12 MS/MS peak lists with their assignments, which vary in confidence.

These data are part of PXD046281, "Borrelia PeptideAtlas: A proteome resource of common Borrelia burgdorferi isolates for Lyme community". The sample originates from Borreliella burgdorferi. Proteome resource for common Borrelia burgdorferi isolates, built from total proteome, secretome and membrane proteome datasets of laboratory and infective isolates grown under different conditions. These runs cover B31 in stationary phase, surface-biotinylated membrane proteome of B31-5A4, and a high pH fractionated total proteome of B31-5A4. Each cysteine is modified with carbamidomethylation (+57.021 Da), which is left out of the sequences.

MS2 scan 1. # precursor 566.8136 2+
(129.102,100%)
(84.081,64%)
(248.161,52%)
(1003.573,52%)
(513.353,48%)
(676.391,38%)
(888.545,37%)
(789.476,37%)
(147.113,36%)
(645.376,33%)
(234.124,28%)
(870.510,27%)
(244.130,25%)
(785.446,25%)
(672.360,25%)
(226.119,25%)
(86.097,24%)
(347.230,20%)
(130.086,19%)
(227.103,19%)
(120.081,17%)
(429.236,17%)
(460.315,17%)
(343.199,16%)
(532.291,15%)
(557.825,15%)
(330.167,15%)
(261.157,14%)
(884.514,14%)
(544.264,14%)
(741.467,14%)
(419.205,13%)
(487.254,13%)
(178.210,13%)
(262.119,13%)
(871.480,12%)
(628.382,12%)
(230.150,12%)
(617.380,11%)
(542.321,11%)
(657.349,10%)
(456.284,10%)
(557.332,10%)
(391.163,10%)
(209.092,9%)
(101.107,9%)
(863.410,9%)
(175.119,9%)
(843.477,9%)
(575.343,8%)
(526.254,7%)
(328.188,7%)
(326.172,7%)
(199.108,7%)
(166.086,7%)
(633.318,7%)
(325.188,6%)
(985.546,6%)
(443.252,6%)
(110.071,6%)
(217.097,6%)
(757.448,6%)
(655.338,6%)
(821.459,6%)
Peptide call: unidentified

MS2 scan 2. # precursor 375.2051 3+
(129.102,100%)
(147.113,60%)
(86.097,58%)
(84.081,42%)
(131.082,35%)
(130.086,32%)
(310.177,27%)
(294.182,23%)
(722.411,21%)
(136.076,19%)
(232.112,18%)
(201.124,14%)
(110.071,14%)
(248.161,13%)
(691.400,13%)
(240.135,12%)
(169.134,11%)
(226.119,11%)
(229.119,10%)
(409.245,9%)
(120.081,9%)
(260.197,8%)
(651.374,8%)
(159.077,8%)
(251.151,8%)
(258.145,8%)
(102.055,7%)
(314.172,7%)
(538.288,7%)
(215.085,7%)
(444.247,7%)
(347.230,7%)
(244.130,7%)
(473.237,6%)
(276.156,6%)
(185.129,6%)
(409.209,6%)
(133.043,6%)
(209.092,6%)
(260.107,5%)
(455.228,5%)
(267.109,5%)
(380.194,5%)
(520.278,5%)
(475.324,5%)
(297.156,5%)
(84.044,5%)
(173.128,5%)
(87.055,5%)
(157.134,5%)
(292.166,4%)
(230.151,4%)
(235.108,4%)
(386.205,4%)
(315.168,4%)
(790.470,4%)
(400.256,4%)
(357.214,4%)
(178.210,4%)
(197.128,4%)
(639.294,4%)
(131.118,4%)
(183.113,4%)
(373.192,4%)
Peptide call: (+42.01)-KGSSLISN(+0.98)FK
Probability correct: 0.99
Monoisotopic mass: 1122.5921 Da
Mass error: +1.2 ppm
Annotated peaks:
84.08: K-NH3 immonium
86.10: L/I immonium
120.08: F immonium
129.10: y1-H2O
130.09: y1-NH3
147.11: y1
258.15: b5++
294.18: y2
297.16: b3-H2O
315.17: b3
409.21: y3
722.41: y6

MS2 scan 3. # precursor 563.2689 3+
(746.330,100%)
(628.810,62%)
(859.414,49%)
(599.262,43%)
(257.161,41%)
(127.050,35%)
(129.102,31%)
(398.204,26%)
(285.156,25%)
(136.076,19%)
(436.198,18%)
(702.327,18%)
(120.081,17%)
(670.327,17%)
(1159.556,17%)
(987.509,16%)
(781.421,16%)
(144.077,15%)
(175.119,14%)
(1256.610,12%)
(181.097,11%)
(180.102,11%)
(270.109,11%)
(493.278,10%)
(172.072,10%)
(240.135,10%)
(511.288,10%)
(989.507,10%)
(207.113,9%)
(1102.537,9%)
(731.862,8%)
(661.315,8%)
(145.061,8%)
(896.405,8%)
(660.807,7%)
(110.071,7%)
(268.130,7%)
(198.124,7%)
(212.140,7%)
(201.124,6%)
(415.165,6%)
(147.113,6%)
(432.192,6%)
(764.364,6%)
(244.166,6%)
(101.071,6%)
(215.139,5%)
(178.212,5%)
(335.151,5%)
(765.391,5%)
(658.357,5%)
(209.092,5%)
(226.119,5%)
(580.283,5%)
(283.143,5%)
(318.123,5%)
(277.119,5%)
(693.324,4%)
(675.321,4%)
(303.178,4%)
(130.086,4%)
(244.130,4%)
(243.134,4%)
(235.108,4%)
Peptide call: unassigned

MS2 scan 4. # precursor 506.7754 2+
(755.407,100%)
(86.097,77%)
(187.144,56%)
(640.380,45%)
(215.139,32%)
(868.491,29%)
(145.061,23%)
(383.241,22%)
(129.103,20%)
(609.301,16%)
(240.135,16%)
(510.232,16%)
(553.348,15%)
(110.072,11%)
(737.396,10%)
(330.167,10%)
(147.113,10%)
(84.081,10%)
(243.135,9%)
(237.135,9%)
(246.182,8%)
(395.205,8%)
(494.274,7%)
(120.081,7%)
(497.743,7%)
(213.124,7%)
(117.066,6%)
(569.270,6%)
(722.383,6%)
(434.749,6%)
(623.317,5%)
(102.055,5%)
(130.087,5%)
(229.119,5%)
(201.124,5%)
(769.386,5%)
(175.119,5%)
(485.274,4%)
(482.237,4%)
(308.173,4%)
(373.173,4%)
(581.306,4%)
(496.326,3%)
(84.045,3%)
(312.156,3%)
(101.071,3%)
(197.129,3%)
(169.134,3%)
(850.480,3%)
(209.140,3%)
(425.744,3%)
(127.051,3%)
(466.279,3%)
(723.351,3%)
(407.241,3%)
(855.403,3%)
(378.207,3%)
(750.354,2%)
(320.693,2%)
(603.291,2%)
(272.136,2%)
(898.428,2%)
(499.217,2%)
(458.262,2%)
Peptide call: (+42.01)-TLDSGIHVK with an M+1 precursor
Probability correct: 0.90
Monoisotopic mass: 1010.5397 Da
Annotated peaks:
84.08: K-NH3 immonium
86.10: L/I immonium
110.07: H immonium
117.07: int SG-CO
127.05: int SG-H2O
129.10: y1-H2O
130.09: y1-NH3
145.06: int SG
147.11: y1
201.12: int LD-CO
209.14: int HV-CO
229.12: int LD
237.14: int HV
246.18: y2
308.17: int GIH
320.69: y6++
373.17: int LDSG
378.21: y7++
383.24: y3
395.21: int SGIH
407.24: int GIHV
425.74: y8-H2O++
434.75: y8++
496.33: y4
553.35: y5
640.38: y6
737.40: y7-H2O
755.41: y7
850.48: y8-H2O
868.49: y8

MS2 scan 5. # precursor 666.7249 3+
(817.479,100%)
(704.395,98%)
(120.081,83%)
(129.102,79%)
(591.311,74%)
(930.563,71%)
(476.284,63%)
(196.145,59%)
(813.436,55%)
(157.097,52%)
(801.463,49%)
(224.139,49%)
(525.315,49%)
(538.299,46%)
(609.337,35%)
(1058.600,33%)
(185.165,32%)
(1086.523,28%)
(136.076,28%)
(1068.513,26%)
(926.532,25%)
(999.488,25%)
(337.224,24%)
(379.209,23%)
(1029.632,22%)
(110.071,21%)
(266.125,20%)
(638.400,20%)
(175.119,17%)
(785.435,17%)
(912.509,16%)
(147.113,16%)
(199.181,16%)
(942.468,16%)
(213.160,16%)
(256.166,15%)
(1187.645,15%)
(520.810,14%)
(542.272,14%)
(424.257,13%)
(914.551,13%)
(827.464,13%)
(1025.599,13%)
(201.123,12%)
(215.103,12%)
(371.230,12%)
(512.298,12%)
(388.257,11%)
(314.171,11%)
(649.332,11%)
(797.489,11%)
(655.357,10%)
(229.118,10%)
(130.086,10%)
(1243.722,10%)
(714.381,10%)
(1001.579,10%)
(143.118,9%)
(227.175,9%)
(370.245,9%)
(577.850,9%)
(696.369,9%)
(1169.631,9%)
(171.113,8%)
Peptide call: (+42.01)-LVENKKDVVILLDSITR with an M+1 precursor
Probability correct: 0.70
Other contenders: (+42.01)-LVEN(+0.98)KKDVVILLDSITR, 0.20
Deamidation and a 13C precursor both add about 1 Da.
Annotated peaks under the best match:
175.12: y1
227.18: a2
314.17: int DVV
476.28: y4
591.31: y5
704.40: y6
817.48: y7
930.56: y8
1029.63: y9
1243.72: y11

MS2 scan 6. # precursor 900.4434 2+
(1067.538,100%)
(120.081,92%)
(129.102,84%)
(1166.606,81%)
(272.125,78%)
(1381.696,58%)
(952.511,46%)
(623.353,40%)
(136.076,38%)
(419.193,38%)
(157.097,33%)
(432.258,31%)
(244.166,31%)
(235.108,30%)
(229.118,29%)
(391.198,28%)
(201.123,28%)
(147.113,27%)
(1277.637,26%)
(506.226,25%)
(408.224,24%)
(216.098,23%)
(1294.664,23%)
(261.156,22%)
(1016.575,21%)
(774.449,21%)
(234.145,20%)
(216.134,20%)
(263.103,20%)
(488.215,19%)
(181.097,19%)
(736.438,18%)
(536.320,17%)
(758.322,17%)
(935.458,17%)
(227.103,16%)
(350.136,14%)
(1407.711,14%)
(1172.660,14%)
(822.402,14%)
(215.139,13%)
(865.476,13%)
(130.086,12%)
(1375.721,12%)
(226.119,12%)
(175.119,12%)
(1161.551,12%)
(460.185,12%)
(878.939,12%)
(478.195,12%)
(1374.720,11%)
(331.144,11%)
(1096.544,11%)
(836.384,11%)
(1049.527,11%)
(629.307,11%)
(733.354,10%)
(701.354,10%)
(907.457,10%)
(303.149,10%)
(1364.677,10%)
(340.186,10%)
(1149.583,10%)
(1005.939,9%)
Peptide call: (+42.01)-IDFSQVDSEISKFNK with an M+1 precursor
Probability correct: 0.90
Monoisotopic mass: 1797.8785 Da
Annotated peaks:
120.08: F immonium
129.10: y1-H2O
130.09: y1-NH3
147.11: y1
201.12: int IS
216.10: int SQ
216.13: int SK
235.11: int FS
261.16: y2
263.10: int DF
350.14: int DFS
391.20: y3-NH3
408.22: y3
478.20: int DFSQ
536.32: y4
623.35: y5
736.44: y6
822.40: y14++
865.48: y7
952.51: y8
1049.53: y9-H2O
1067.54: y9
1149.58: y10-NH3
1166.61: y10
1277.64: y11-NH3
1294.66: y11
1364.68: y12-NH3
1381.70: y12

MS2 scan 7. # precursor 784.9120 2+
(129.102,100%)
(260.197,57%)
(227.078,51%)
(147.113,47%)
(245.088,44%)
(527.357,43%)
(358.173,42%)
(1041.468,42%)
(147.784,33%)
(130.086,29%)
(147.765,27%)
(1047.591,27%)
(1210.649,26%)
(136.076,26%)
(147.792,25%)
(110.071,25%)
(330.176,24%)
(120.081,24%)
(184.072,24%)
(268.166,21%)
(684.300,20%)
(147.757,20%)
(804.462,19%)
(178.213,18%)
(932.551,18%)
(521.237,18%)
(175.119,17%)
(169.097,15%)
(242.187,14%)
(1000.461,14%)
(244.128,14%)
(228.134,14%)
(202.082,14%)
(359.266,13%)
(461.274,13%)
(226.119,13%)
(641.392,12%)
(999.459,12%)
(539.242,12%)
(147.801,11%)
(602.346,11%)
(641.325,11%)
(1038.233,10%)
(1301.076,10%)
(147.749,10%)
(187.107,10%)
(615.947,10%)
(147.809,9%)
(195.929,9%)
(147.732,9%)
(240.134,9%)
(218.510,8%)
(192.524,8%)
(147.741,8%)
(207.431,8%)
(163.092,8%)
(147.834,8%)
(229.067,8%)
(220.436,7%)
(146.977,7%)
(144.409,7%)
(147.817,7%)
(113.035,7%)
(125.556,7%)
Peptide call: (+42.01)-SN(+0.98)LYDKYNPAVLK with an M+1 precursor
Probability correct: 0.90
Monoisotopic mass: 1566.7930 Da
Annotated peaks:
129.10: y1-H2O
130.09: y1-NH3
136.08: Y immonium
147.11: y1
242.19: y2-H2O
260.20: y2
268.17: int PAV
359.27: y3
521.24: b4
527.36: y5
641.39: y6
804.46: y7
932.55: y8
1041.47: b8
1047.59: y9
1210.65: y10

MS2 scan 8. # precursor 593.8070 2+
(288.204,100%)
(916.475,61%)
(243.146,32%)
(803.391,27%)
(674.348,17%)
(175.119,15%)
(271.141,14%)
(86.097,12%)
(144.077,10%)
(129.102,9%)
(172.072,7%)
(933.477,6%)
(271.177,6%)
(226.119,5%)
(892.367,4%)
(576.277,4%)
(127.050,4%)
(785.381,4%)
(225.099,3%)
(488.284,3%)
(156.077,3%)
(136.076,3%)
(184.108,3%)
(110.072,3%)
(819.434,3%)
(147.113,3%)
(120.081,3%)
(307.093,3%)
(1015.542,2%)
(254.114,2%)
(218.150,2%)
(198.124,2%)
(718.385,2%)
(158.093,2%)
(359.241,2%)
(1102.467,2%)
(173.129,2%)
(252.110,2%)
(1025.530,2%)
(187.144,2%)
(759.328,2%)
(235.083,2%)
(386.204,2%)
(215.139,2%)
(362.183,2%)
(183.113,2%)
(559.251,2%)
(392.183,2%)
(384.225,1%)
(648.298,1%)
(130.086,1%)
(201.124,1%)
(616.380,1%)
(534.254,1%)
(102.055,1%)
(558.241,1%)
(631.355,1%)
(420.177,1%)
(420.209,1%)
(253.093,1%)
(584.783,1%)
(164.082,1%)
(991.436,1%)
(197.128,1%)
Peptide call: no reliable match

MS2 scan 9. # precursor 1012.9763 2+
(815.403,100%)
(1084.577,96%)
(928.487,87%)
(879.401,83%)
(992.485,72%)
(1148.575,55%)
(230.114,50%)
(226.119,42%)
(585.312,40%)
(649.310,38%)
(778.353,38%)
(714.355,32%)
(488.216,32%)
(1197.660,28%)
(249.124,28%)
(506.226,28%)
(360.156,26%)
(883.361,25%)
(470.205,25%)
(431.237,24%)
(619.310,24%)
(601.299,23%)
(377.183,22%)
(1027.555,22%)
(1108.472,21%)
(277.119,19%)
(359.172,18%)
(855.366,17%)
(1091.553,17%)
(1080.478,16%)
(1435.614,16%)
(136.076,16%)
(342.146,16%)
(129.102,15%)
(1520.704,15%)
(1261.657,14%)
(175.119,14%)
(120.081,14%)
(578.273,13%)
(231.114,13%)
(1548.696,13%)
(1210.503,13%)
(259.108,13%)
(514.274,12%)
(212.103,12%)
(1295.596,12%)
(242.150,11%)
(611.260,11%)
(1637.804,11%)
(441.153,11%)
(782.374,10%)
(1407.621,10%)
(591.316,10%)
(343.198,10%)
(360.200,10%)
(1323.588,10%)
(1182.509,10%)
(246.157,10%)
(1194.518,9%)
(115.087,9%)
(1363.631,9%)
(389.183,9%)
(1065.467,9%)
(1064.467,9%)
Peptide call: (-18.01)-EIWGS(+79.97)QLGVITEAM(+15.99)ANAR with an M+1 precursor
Probability correct: 0.99
Monoisotopic mass: 2022.9234 Da
Annotated peaks:
175.12: y1
246.16: y2
360.20: y3
431.24: y4
514.27: y5-CH4SO
578.27: y5
585.31: y6-CH4SO
649.31: y6
714.36: y7-CH4SO
778.35: y7
815.40: y8-CH4SO
879.40: y8
928.49: y9-CH4SO
992.49: y9
1027.56: y10-CH4SO
1084.58: y11-CH4SO
1091.55: y10
1148.58: y11
1197.66: y12-CH4SO
1261.66: y12

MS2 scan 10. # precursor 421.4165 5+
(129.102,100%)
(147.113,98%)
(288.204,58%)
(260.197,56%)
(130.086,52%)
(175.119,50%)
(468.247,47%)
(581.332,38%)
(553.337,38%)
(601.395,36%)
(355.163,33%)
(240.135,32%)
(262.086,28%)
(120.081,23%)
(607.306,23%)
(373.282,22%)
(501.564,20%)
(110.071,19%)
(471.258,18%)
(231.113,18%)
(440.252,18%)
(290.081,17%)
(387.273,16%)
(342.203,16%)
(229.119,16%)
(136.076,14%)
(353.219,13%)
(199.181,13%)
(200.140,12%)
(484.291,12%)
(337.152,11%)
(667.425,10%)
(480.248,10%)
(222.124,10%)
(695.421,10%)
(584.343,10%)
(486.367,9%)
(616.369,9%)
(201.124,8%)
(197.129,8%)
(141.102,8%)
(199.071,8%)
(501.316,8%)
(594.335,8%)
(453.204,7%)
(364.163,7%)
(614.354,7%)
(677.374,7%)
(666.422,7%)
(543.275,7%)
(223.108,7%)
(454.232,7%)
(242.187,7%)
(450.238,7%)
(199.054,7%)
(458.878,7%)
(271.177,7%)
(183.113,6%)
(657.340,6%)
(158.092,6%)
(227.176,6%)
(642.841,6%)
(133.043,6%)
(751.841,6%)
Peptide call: none found

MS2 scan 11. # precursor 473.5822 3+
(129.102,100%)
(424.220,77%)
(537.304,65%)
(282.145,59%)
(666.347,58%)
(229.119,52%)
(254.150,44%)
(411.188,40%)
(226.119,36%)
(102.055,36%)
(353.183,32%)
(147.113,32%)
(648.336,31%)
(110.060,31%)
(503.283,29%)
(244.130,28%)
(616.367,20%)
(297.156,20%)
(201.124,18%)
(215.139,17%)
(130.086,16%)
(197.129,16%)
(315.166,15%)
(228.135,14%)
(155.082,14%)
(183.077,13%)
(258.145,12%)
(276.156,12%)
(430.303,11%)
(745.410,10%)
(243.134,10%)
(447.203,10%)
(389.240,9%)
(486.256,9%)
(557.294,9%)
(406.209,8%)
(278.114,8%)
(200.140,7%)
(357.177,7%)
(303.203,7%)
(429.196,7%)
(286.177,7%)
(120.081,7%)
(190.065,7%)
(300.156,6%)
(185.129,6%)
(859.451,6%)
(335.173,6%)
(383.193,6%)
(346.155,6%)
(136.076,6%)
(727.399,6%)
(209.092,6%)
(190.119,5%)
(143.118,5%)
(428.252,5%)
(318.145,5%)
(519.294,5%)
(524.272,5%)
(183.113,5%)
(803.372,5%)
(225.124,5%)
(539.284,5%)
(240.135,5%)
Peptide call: LSM(+15.99)DKNPINLEK with an M+1 precursor
Probability correct: 0.80
Other contenders: LSM(+15.99)DKN(+0.98)PINLEK, 0.05
Deamidation and a 13C precursor both add about 1 Da.
Annotated peaks under the best match:
102.06: E immonium
129.10: y1-H2O
130.09: y1-NH3
147.11: y1
183.11: b2-H2O
201.12: b2
258.15: y2-H2O
276.16: y2
389.24: y3
486.26: y4-NH3
503.28: y4
616.37: y5

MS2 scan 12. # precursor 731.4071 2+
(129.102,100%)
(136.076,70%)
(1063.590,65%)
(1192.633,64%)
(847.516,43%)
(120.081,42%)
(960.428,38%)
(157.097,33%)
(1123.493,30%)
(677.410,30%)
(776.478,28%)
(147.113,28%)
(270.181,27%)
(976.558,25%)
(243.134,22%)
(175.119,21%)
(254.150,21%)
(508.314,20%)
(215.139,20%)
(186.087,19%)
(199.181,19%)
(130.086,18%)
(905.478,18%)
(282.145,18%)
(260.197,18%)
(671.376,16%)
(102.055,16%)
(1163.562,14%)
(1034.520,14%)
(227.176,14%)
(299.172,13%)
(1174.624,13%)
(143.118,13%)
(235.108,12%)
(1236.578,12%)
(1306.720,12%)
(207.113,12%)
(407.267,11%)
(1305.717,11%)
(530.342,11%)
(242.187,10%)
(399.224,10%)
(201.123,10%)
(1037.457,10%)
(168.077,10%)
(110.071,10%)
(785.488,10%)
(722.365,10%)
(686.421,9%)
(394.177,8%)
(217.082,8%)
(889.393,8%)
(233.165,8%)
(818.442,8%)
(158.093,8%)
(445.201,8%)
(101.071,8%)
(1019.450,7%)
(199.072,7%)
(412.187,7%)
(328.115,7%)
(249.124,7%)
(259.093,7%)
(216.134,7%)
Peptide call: (+42.01)-LIESEAVFNIKR with an M+1 precursor
Probability correct: 0.99
Monoisotopic mass: 1459.8035 Da
Annotated peaks:
102.06: E immonium
120.08: F immonium
158.09: y1-NH3
175.12: y1
530.34: y4
677.41: y5
776.48: y6
847.52: y7
976.56: y8
1063.59: y9
1174.62: y10-H2O
1192.63: y10
1305.72: y11
1306.72: y11 M+1